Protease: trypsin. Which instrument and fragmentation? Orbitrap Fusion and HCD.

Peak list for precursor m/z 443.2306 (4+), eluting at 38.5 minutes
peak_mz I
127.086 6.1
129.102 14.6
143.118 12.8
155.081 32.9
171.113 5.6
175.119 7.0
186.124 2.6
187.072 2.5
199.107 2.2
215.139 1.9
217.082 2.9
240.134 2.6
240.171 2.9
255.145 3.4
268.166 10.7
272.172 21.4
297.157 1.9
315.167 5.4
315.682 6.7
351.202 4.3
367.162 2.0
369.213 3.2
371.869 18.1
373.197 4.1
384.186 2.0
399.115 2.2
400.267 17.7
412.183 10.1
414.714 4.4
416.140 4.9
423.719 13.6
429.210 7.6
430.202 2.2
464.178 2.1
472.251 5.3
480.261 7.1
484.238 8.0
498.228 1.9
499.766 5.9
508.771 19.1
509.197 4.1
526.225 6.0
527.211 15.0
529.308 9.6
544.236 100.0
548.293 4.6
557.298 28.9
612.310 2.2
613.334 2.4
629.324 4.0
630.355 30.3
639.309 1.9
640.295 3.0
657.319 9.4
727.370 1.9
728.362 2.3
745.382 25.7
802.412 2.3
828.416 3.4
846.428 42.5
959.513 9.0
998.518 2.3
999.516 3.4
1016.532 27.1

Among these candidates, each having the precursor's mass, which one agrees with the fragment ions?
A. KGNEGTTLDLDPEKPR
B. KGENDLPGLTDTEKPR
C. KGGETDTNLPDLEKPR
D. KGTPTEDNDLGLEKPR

KGENDLPGLTDTEKPR, choice B.

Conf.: 99%
Annotation:
mz,ion
175.12,y1+
272.17,y2+
400.27,y3+
529.31,y4+
630.36,y5+
315.68,y5++
745.38,y6+
373.20,y6++
846.43,y7+
423.72,y7++
959.51,y8+
480.26,y8++
1016.53,y9+
508.77,y9++
557.30,y10++
371.87,y10+++
186.12,b2+
315.17,b3+
429.21,b4+
544.24,b5+
657.32,b6+
255.15,y2-NH3+
613.33,y5-NH3+
727.37,y6-H2O+
828.42,y7-H2O+
414.71,y7-H2O++
998.52,y9-H2O+
999.52,y9-NH3+
499.77,y9-H2O++
548.29,y10-H2O++
297.16,b3-H2O+
412.18,b4-NH3+
526.23,b5-H2O+
527.21,b5-NH3+
639.31,b6-H2O+
640.30,b6-NH3+
629.32,a6+
127.09,int. PG-CO
143.12,int. GL-CO
155.08,int. PG
171.11,int. GL
187.07,int. GE
215.14,int. LT
217.08,int. TD
268.17,int. LPG
369.21,int. PGLT
416.14,int. GEND
484.24,int. PGLTD